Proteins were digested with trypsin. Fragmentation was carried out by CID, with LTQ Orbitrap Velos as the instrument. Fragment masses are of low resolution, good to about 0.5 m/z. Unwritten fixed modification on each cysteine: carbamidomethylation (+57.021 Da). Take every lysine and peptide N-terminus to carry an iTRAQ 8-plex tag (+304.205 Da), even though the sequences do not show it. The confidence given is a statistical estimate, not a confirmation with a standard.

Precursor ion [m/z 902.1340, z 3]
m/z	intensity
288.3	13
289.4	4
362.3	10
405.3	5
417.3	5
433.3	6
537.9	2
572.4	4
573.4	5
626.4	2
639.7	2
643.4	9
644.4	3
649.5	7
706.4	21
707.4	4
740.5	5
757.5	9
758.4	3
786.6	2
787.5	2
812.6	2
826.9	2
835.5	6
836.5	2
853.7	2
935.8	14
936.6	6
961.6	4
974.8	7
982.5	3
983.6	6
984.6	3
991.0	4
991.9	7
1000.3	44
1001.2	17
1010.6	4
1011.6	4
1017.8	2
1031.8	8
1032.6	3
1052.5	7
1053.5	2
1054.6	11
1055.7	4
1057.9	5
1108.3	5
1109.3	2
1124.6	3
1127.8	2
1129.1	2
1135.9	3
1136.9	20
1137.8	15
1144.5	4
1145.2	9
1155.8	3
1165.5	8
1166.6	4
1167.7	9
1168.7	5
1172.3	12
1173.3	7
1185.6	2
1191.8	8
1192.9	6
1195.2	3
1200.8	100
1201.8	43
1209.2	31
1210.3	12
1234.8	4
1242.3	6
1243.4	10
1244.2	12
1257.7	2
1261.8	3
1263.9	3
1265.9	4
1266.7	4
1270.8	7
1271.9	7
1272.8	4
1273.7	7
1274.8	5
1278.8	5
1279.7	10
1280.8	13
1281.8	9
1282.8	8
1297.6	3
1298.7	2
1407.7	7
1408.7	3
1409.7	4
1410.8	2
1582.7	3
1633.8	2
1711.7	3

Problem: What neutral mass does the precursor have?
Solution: In daltons, 2703.380, from (m/z − 1.00728) × 3.

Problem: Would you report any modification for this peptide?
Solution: Modifications to report: none.

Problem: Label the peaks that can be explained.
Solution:
y2 288.3
y3 417.3
y5 643.4
y6 757.5
y11(2+) 649.5
y16(2+) 935.8
y17(2+) 1000.3
y19(2+) 1108.3
y20(2+) 1136.9
y21(2+) 1172.3
b1 362.3
b2 433.3
b5 706.4
b6 835.5
b8 1052.5
b9 1165.5
b10 1278.8
b11 1407.7
b20(2+) 1209.2
y8-H2O 982.5
y8-NH3 983.6
y9-NH3 1054.6
y10-NH3 1167.7
y11-H2O 1279.7
y11-NH3 1280.8
b4-H2O 573.4
a2 405.3
y5 M+1 644.4
b5 M+1 707.4
y6 M+1 758.4
b6 M+1 836.5
y8-NH3 M+1 984.6
y9-NH3 M+1 1055.7
y10-NH3 M+1 1168.7
y11-NH3 M+1 1281.8
b11 M+1 1408.7

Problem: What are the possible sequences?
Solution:
- GAGTDEGCLIEILASRNPEEIR: secure, 99%